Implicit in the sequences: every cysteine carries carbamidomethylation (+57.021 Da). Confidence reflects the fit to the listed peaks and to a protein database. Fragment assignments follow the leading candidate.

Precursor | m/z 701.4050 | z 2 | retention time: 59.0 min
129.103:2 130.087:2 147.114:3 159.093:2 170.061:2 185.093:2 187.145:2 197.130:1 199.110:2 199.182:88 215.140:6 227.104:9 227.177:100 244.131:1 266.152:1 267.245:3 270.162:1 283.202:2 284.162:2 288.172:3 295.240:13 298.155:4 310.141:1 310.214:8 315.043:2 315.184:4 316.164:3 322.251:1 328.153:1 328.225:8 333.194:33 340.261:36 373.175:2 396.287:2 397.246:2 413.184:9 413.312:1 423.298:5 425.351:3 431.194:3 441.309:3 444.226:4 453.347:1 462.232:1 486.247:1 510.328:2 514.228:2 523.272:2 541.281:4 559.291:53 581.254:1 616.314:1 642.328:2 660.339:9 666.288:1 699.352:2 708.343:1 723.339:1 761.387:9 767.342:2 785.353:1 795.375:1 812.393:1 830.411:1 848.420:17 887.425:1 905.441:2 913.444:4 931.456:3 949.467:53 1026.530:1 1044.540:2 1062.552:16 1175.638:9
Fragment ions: 129.103 is y1-H2O | 130.087 is y1-NH3 | 147.114 is y1 | 159.093 is immonium W | 187.145 is internal IT-CO | 197.130 is internal IT-H2O | 199.110 is internal TP | 199.182 is a2 | 215.140 is internal IT | 227.104 is internal PQ[+0.9840] | 227.177 is b2 | 310.141 is internal TPQ[+0.9840]-H2O | 310.214 is internal LIT-H2O | 315.184 is y2-H2O | 316.164 is y2-NH3 | 322.251 is b3-H2O | 328.153 is internal TPQ[+0.9840] | 328.225 is internal LIT | 333.194 is y2 | 340.261 is b3 | 413.184 is internal PQ[+0.9840]W | 425.351 is a4 | 441.309 is internal LLIT | 444.226 is y3-H2O | 453.347 is b4 | 523.272 is y9-NH3(2+) | 541.281 is y4-H2O | 559.291 is y4 | 642.328 is y5-H2O | 660.339 is y5 | 761.387 is y6 | 830.411 is y7-H2O | 848.420 is y7 | 931.456 is y8-H2O | 949.467 is y8 | 1044.540 is y9-H2O | 1062.552 is y9 | 1175.638 is y10
Sequence: LLLITSTTPQ[+0.9840]WK
Confidence: confident
PTMs: deamidation on Q10
Theoretical neutral mass: 1400.7915 Da
Precursor error: +2.8 ppm
Intensity explained: 87%
Backbone bonds with an ion: 9 of 11
Source protein: Kelch repeat and BTB domain-containing protein 7 (KBTBD7, Q8WVZ9)
Protein positions: 568-579
Residues whose order the peaks leave open: P9-Q10

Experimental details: The sample material stems from Homo sapiens. Proteins were digested with trypsin. How were the ions fragmented? By HCD.